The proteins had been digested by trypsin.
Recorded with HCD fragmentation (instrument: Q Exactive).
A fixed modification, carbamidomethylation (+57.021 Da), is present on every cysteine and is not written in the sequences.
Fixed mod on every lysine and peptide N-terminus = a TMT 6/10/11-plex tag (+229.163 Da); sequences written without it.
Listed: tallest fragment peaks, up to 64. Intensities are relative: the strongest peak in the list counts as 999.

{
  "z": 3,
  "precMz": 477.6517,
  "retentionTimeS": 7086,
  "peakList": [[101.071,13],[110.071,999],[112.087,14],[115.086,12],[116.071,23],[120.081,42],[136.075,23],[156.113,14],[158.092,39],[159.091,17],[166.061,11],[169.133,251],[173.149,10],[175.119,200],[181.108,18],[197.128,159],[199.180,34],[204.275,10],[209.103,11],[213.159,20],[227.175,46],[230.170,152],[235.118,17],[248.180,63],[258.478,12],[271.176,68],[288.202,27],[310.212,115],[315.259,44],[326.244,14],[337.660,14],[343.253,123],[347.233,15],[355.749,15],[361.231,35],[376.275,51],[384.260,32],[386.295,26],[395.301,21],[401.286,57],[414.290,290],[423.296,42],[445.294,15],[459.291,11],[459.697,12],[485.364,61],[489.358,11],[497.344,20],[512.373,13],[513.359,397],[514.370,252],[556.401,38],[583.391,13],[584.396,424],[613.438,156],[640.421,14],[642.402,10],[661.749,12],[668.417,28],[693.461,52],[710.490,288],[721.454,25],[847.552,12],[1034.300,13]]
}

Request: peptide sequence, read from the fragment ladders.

The precursor's neutral mass is 1429.933 Da, given m/z 477.6517 and charge 3+.

y ladder as read from the C-terminus, with water plus a proton (19.018) as the base:
y1 175.119: +156.101 = R
y2 288.202: +113.083 = L/I
y3 401.286: +113.084 = L/I
y4 514.370: +113.084 = L/I
y5 613.438: +99.068 = V
y6 710.490: +97.052 = P
y7 847.552: +137.062 = H
Last y ion to MH+: 583.39 = a gap, left open

With a proton (1.007) as the starting point, the b ladder from the N-terminus reads:
b1 343.253: +342.246 = L/I with the terminal +229.16
b2 414.290: +71.037 = A
b3 513.359: +99.069 = V
b4 584.396: +71.037 = A
b5 721.454: +137.058 = H

The matching peptide is LAVAHPVLLLR; 1429.934 Da is its calculated mass. The masses do not tell L from I, so that choice is not read from the ladders.

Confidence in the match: 0.99
Identified fragments:
110.071 → H immonium
112.087 → R-17 immonium
158.092 → y1-17
169.133 → int PV-28
175.119 → y1
181.108 → int AH-28
197.128 → int PV
199.180 → int LL-28
209.103 → int AH
213.159 → int VL
227.175 → int LL
230.170 → cleaved tag
235.118 → int HP
271.176 → y2-17
288.202 → y2
310.212 → int PVL
315.259 → a1
326.244 → int VLL
343.253 → b1
347.233 → y6-17(2+)
355.749 → y6(2+)
361.231 → b5(2+)
384.260 → y3-17
386.295 → a2
401.286 → y3
414.290 → b2
423.296 → int PVLL
459.291 → b7(2+)
485.364 → a3
497.344 → y4-17
513.359 → b3
514.370 → y4
556.401 → a4
584.396 → b4
613.438 → y5
693.461 → y6-17
710.490 → y6
721.454 → b5
847.552 → y7